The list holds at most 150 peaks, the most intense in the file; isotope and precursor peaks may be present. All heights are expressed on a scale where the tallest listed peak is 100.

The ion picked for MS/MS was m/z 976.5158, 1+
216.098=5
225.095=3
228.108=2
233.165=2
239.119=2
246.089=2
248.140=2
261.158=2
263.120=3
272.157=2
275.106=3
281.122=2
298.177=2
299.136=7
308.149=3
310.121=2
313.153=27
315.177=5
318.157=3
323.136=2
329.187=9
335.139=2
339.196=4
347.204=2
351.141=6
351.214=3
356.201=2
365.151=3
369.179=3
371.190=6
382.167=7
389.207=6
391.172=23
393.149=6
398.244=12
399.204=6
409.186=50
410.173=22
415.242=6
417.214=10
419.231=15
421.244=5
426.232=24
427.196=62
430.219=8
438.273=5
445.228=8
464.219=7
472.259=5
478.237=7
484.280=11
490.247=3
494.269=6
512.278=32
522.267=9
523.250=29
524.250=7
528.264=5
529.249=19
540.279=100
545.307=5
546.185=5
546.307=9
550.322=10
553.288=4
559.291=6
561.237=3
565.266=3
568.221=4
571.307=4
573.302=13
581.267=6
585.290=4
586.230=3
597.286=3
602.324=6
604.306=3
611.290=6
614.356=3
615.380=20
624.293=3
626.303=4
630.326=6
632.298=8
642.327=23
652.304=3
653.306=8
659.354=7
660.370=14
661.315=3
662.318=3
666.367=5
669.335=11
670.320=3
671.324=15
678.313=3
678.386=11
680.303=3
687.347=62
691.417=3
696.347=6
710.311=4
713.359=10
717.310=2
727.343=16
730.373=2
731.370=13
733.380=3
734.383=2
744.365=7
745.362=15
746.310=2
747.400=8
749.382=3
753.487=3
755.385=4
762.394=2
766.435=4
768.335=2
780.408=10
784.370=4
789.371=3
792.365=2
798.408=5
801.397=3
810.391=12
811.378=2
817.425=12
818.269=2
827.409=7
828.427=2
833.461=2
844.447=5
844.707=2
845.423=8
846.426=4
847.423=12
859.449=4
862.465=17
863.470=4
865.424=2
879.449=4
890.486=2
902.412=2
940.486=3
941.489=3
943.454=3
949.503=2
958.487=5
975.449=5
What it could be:
#1 NPSQLFGTL - very strong, 99%
Calculated monoisotopic mass: 975.5025 Da | Precursor error: +6.1 ppm | Cleavages seen: 7 of 8 | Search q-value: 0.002 | From protein: Transformation/transcription domain-associated protein (TRRAP, Q9Y4A5) | Residues: 2264-2272 | Neutral mass: 975.509 Da | Residues whose order the peaks leave open: P2-S3
Fragment annotation:
550.32  y5
678.39  y6
862.47  y8
299.14  b3
427.20  b4
540.28  b5
687.35  b6
744.37  b7
845.42  b8
272.16  y3-H2O
419.23  y4-H2O
660.37  y6-H2O
747.40  y7-H2O
844.45  y8-H2O
409.19  b4-H2O
410.17  b4-NH3
522.27  b5-H2O
523.25  b5-NH3
669.34  b6-H2O
670.32  b6-NH3
727.34  b7-NH3
827.41  b8-H2O
399.20  a4
512.28  a5
659.35  a6
817.43  a8
958.49  precursor-H2O
216.10  int. SQ
233.17  int. LF-CO
261.16  int. LF
313.15  int. PSQ
329.19  int. SQL
426.23  int. PSQL
573.30  int. PSQLF
630.33  int. PSQLFG
524.25  b5-NH3 iso1
846.43  b8 iso1
863.47  y8 iso1

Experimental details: The sample under study is from Homo sapiens. Sample conditions: material: pancreatic islets; clinical group: non-diabetic donor; treatment: none (untreated); extract: HLA class I-bound peptides (W6/32 immunoprecipitation). The spectra come from peptides that were not subjected to protease digestion. Spectra from timsTOF SCP.